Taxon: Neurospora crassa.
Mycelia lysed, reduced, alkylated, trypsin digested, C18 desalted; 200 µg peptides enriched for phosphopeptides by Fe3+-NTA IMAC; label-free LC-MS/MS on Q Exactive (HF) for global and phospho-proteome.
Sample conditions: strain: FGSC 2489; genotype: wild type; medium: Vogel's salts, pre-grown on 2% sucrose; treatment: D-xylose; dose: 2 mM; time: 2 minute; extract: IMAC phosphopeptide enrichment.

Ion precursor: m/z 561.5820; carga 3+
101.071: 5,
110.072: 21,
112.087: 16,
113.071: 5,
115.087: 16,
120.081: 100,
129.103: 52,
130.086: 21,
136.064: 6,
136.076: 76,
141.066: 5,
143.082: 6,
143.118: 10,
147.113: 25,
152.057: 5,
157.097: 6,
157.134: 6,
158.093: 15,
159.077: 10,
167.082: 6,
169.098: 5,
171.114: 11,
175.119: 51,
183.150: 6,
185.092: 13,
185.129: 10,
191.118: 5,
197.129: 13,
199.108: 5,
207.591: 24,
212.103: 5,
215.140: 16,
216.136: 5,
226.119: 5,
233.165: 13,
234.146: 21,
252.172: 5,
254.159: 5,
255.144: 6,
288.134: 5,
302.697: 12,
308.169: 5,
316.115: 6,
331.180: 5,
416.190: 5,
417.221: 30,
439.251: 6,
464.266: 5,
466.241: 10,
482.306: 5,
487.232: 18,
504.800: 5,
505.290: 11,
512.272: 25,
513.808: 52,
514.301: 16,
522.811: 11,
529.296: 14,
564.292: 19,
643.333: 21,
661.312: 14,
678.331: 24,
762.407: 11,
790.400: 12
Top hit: unknown